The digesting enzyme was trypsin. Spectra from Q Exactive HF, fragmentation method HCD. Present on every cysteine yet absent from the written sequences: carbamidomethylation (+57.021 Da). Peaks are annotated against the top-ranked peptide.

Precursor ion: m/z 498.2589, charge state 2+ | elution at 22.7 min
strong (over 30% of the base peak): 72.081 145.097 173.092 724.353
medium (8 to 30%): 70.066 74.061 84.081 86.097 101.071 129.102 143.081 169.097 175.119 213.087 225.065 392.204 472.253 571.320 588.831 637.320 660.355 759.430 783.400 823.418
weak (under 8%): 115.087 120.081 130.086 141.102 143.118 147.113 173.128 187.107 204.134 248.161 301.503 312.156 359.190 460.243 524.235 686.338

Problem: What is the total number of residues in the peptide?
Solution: 9 amino acid residues.

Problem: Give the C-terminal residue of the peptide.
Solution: Lysine, i.e. K.

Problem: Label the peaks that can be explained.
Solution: 147.11 [y1]; 248.16 [y2]; 524.24 [y4]; 637.32 [y5]; 724.35 [y6]; 823.42 [y7]; 173.09 [b2]; 359.19 [b4]; 129.10 [y1-H2O]; 130.09 [y1-NH3]; 660.36 [y6-CH4SO]; 74.06 [a1]; 145.10 [a2]; 169.10 [internal VS-H2O]; 187.11 [internal VS]; 72.08 [imm(V)]; 84.08 [imm(K-NH3)]; 86.10 [imm(L/I)]

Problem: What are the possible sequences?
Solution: TAVSIM[Oxidation]ETK
Match probability: 99%

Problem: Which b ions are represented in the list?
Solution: b2 and b4.